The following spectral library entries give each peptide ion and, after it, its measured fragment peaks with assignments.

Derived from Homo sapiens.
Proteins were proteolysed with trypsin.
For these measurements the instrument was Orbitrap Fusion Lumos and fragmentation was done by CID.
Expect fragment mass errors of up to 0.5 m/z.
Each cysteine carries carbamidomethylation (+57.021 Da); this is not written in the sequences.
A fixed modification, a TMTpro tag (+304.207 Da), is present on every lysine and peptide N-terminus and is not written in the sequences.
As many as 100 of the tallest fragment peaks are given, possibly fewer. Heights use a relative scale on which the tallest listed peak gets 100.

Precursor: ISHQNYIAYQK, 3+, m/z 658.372
1159.66/3
926.93/5
926.30/7
921.36/13
909.73/4
907.74/3
907.12/3
906.30/3
890.61/4
872.52/3
871.77/3
870.67/14
834.91/3
828.80/2
826.14/21
825.36/35
824.20/46
823.24/3
819.67/11
818.65/3
817.82/4
814.42/5 [y4+ M+1]
813.47/43 [y4+]
812.37/3
802.71/8
801.98/17
800.65/8
796.28/5
793.44/3
789.56/4
775.83/4
770.03/17
766.75/23
764.26/6
763.56/2
761.97/39 [b10++]
758.05/3
755.33/3
752.32/4
743.40/7 [y3+ M+1]
742.44/36 [y3+]
741.41/3
737.88/11
731.75/9
709.48/13
706.18/4
701.08/2
698.97/2
697.85/49 [b9++]
689.23/4
687.74/4
684.11/9
678.18/3
676.39/5
675.49/3
653.84/6
652.48/29 [parent-H2O+++]
649.62/12
646.66/14
644.12/3
643.44/3
642.62/7
641.93/3
640.20/5
637.17/4
631.66/2
616.45/88 [b8++]
615.68/3
614.86/7
608.40/2
607.62/6
606.82/7
601.77/3
580.99/100 [b7++]
579.50/26 [y2+]
576.22/3
574.72/8
572.04/4
566.94/13
562.41/5
561.22/3
552.41/5
549.94/10
548.45/3
525.17/6
524.35/56 [b6++]
514.40/10
510.39/12
505.16/7
499.88/3
452.46/3 [y1+ M+1]
451.39/32 [y1+]
450.38/2
445.77/4
442.82/12 [b5++]
436.99/2
433.97/3
420.29/10
418.33/3 [b1+]
323.45/7
Probability correct: 99%

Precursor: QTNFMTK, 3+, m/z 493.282
795.52/7 [b4+]
794.72/1
683.42/3 [y3+]
648.40/2 [b3+]
553.34/3 [y2+ M+1]
552.40/17 [y2+]
551.53/1
514.41/18 [b6++ or y6-H2O++]
505.74/2
488.60/2
487.46/100 [parent-H2O+++]
486.83/2
484.53/5
481.66/7
477.43/1
475.11/4
472.09/3
463.88/24 [b5++ or y5-H2O++]
463.04/1
457.94/1
451.47/13 [y1+]
417.46/1
415.95/2 [y4++]
407.13/2
398.37/12 [b4++]
342.34/3 [y3++]
276.79/2 [y2++]
Probability correct: 98%

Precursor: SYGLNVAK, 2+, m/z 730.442
1332.01/3
1320.58/3
1305.93/32
1304.72/38
1303.66/26
1302.75/23
1301.71/10
1300.75/14
1299.71/42
1298.65/14
1287.76/6
1231.32/8
1230.60/9
1227.81/3
1221.55/4
1155.69/7
1069.59/5 [y7+ M+1]
1068.58/20 [y7+]
1039.51/4
1018.44/5
1017.50/16
1016.38/14
1015.14/8
1014.36/4
1010.38/6
1009.58/30 [b7+]
1008.73/4
1006.15/3
968.31/3
946.48/3
939.60/7 [b6+ M+1]
938.54/43 [b6+]
910.33/4
905.60/21 [y6+]
894.60/3
869.70/24
861.33/6
860.46/3
859.07/5
848.48/7 [y5+]
840.34/5 [b5+ M+1]
839.38/17 [b5+]
835.05/3
820.95/4
820.04/6
813.95/7
811.74/3
799.24/9
739.22/5
735.36/12 [y4+]
725.58/9
724.45/24
721.72/85 [parent-H2O++]
719.12/4
718.21/12
716.26/3
715.42/4
714.66/7
714.01/6
712.58/20
709.41/29
708.67/5
707.61/5
706.24/4
703.97/3
703.13/4
700.31/6
698.48/100
697.36/10
695.23/6
694.13/3
688.51/4
685.96/10
683.34/3
672.89/5
665.00/3
664.03/3
657.95/5
656.84/7
647.79/3
633.40/3
621.41/17 [y3+]
616.02/3
612.34/12 [b3+]
572.46/6
563.32/5
555.33/14 [b2+]
551.35/4
550.42/5
537.40/3 [b2-H2O+]
532.67/3
530.52/5
522.37/49 [y2+]
473.53/6
452.21/3 [y1+ M+1]
451.34/50 [y1+]
435.29/5
392.27/15 [b1+]
305.29/5
230.32/4
Probability correct: 99%

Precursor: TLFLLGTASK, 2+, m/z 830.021
1531.66/5
1505.03/40
1503.85/52
1502.76/43
1501.74/24
1500.73/15
1499.80/17
1498.86/34
1497.86/16
1484.82/10
1429.76/8
1414.57/5
1413.67/6
1354.81/7
1273.44/6
1272.62/8
1253.61/8
1224.79/6
1223.65/32
1208.65/9 [b9+]
1160.79/5
1140.77/15 [y8+]
1125.64/7
1124.69/26
1121.72/6 [b8+]
1103.89/8
1086.64/10
1054.90/9
1054.08/14
1052.83/9
1050.53/5
1037.47/8
1020.32/5
993.63/14 [y7+]
980.64/5
973.40/10
967.34/6
953.39/25
952.67/37
951.99/23
949.51/9 [b6+]
945.87/6
892.63/36 [b5+]
880.57/21 [y6+]
874.68/5 [b5-H2O+]
861.75/5
855.23/6
854.34/6
853.65/7
849.83/6
823.77/7
822.33/5
821.10/54 [parent-H2O++]
817.89/9
815.23/5
814.00/7
812.73/7
811.93/14
810.36/16
808.96/9
808.12/6
795.87/6
794.54/100
784.80/14
780.51/8 [b4+ M+1]
779.45/26 [b4+]
773.14/6
768.49/5 [y5+ M+1]
767.44/45 [y5+]
756.29/9
745.51/7
720.89/6
710.50/10 [y4+]
686.27/7
673.19/6
666.48/19 [b3+]
638.27/7
636.90/9
635.29/25
622.71/7
614.27/5
610.39/5 [y3+ M+1]
609.43/13 [y3+]
598.35/5
585.18/23
576.72/11
576.01/21
573.30/7
572.25/8
538.40/25 [y2+]
535.43/16
519.48/6 [b2+]
499.34/14
451.41/15 [y1+]
436.36/19
408.41/8
406.28/7 [b1+]
388.37/6
387.40/5
305.37/7
Probability correct: 99%

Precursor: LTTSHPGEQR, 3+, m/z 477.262
800.31/3
799.39/5
798.38/3
797.33/4
796.31/1
795.31/2
794.35/5
793.35/2
780.50/3
725.27/1
708.41/1 [b4+ M+1]
707.41/5 [b4+]
689.38/2 [b4-H2O+]
638.37/1
637.56/2
633.24/1
620.41/1
587.33/4 [y5+ M+1]
586.34/12 [y5+]
564.63/10 [b8++]
555.44/3
489.36/1
471.60/8
468.87/9
465.63/2
462.72/1
459.94/5
456.83/3
455.88/2
450.66/2
446.56/5
445.84/100
444.99/5
442.56/2
432.23/1
423.47/3
422.77/7 [b5++]
414.44/2
413.77/3
408.98/4
399.71/1
362.53/1
303.30/4 [y2+]
293.86/3 [y5++]
175.25/1
Probability correct: 99%